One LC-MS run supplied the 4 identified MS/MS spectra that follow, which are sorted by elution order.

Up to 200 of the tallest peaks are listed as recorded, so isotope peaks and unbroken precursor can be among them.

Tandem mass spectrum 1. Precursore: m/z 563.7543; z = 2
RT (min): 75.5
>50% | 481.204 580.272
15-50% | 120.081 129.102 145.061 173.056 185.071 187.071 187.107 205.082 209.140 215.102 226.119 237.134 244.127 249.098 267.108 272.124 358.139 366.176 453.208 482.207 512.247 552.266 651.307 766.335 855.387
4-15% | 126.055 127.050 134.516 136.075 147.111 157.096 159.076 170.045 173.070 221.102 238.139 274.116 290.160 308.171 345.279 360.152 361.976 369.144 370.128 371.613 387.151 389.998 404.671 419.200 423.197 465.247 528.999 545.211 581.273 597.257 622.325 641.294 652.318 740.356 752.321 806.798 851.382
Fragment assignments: {"205.082": "y2", "512.247": "y5", "641.294": "y6", "740.356": "y7", "855.387": "y8", "173.056": "b2", "272.124": "b3", "387.151": "b4", "752.321": "b7", "851.382": "b8", "187.071": "y2-H2O", "369.144": "b4-H2O", "597.257": "b6-H2O", "145.061": "a2", "244.127": "a3", "308.171": "HVA internal", "366.176": "VEH internal", "423.197": "HVAD internal", "465.247": "VEHV internal", "481.204": "DVEH internal", "482.207": "DVEH internal isotope"}
Match: DGVDVEHVADA
Reliability: 99%
Mods: none
Cleavages seen: 8 of 10
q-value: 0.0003
Cleavage: one end was not made by the enzyme

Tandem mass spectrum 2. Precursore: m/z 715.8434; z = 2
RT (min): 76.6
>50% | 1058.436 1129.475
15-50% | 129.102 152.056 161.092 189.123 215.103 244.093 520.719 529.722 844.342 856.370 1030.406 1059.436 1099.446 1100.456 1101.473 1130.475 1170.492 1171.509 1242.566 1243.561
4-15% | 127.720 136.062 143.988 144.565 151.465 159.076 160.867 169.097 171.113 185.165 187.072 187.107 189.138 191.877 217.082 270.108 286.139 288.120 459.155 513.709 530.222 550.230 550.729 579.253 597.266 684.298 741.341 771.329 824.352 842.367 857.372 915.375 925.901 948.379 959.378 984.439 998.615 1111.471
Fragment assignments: {"189.123": "y2", "215.103": "b2", "286.139": "b3", "597.266": "b6", "684.298": "b7", "771.329": "b8", "842.367": "b9", "1058.436": "b11", "529.722": "b11++", "1129.475": "b12", "1242.566": "b13", "171.113": "y2-H2O", "579.253": "b6-H2O", "824.352": "b9-H2O", "520.719": "b11-H2O++", "1111.471": "b12-H2O", "187.107": "a2", "159.076": "AS internal", "187.072": "DA internal", "217.082": "TD internal", "270.108": "ATD-H2O internal", "288.120": "ATD internal", "530.222": "b11++ isotope", "1059.436": "b11 isotope", "1130.475": "b12 isotope", "1243.561": "b13 isotope"}
Match: VDASSHSSATDALVA
Reliability: 99%
Mods: none
Cleavages seen: 9 of 14
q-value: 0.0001
Cleavage: one end was not made by the enzyme

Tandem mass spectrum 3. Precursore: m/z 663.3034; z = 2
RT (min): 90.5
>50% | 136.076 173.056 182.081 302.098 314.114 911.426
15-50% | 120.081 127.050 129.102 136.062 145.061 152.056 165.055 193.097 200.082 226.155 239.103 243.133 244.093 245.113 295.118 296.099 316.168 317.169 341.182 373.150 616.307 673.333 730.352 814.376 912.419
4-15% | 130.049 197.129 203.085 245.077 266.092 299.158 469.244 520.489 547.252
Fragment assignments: {"182.081": "y1", "239.103": "y2", "814.376": "y7", "911.426": "y8", "173.056": "b2", "302.098": "b3", "145.061": "a2", "226.155": "PK internal", "243.133": "EL internal", "244.093": "DQ internal", "245.077": "DE internal", "341.182": "PKD internal", "469.244": "PKDQ internal", "616.307": "PKDQF internal", "673.333": "PKDQFG internal", "120.081": "F immonium", "136.076": "Y immonium"}
Match: GDELPKDQFGGY
Reliability: 99%
Mods: none
Cleavages seen: 6 of 11
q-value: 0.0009
Cleavage: one end was not made by the enzyme

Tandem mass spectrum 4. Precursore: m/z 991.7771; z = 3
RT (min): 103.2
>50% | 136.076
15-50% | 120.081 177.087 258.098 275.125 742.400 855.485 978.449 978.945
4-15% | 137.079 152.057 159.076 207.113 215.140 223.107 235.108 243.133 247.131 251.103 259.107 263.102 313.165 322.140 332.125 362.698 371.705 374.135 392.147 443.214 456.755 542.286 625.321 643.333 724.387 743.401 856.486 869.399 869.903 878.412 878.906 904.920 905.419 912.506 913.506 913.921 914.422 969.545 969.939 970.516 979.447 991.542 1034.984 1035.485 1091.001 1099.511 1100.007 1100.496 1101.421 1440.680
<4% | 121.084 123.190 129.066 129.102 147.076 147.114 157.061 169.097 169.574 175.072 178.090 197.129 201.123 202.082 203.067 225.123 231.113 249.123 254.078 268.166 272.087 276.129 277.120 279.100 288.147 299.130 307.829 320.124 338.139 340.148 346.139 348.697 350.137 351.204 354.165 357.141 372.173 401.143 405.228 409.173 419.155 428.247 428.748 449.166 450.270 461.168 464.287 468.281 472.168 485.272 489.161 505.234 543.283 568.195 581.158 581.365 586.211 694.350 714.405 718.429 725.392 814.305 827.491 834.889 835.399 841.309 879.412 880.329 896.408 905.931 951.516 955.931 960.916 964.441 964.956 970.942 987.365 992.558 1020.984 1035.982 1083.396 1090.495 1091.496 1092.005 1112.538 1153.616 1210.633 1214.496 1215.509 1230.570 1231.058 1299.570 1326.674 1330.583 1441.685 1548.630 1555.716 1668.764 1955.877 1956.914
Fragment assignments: {"177.087": "y2", "340.148": "y3", "275.125": "b2", "372.173": "b3", "443.214": "b4", "542.286": "b5", "643.333": "b6", "742.400": "b7", "371.705": "b7++", "855.485": "b8", "428.247": "b8++", "912.506": "b9", "456.755": "b9++", "969.545": "b10", "485.272": "b10++", "1153.616": "b12", "1210.633": "b13", "1440.680": "b15", "1668.764": "b18", "834.889": "b18++", "878.412": "b19++", "913.921": "b20++", "1955.877": "b21", "978.449": "b21++", "1034.984": "b22++", "1099.511": "b23++", "1230.570": "b25++", "159.076": "y2-H2O", "322.140": "y3-H2O", "409.173": "y4-H2O", "354.165": "b3-H2O", "625.321": "b6-H2O", "313.165": "b6-H2O++", "724.387": "b7-H2O", "362.698": "b7-H2O++", "951.516": "b10-H2O", "869.399": "b19-H2O++", "869.903": "b19-NH3++", "904.920": "b20-H2O++", "969.939": "b21-NH3++", "1090.495": "b23-H2O++", "1091.001": "b23-NH3++", "247.131": "a2", "714.405": "a7", "827.491": "a8", "147.076": "SS-CO internal", "157.061": "SS-H2O internal", "169.097": "PA internal", "175.072": "SS internal", "201.123": "VT internal", "202.082": "NS internal", "203.067": "DS internal", "207.113": "YA-CO internal", "215.140": "EI-CO internal", "223.107": "SY-CO internal", "225.123": "EI-H2O internal", "235.108": "YA internal", "243.133": "EI internal", "249.123": "EF-CO internal", "251.103": "SY internal", "259.107": "EF-H2O internal", "263.102": "FD internal", "268.166": "PAV internal", "277.120": "EF internal", "332.125": "FDS-H2O internal", "350.137": "FDS internal", "357.141": "PSGD internal", "374.135": "EFD-H2O internal", "392.147": "EFD internal", "405.228": "HPAV internal", "468.281": "PAVTV internal", "472.168": "PSGDD internal", "505.234": "IEFD internal", "581.365": "PAVTVI internal", "120.081": "F immonium", "136.076": "Y immonium", "121.084": "F immonium isotope", "137.079": "Y immonium isotope", "178.090": "y2 isotope", "276.129": "b2 isotope", "428.748": "b8++ isotope", "725.392": "b7-H2O isotope", "743.401": "b7 isotope", "856.486": "b8 isotope", "905.419": "b20-H2O++ isotope", "913.506": "b9 isotope", "914.422": "b20++ isotope", "978.945": "b21++ isotope", "979.447": "b21++ 2nd isotope", "1035.485": "b22++ isotope", "1035.982": "b22++ 2nd isotope", "1091.496": "b23-NH3++ isotope", "1092.005": "b23-NH3++ 2nd isotope", "1100.007": "b23++ isotope", "1441.685": "b15 isotope"}
Match: HHPAVTVIGGPSGDDGGNSAEIEFDSSYAS
Reliability: 99%
Mods: none
Cleavages seen: 21 of 29
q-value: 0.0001
Cleavage: one end was not made by the enzyme

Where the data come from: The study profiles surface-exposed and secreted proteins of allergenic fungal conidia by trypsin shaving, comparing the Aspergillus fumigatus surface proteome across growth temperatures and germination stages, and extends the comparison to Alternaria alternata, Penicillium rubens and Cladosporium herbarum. Conditions of this sample: strain: CEA10; material: resting conidia. Cleaved with trypsin. The spectra were recorded on Q Exactive.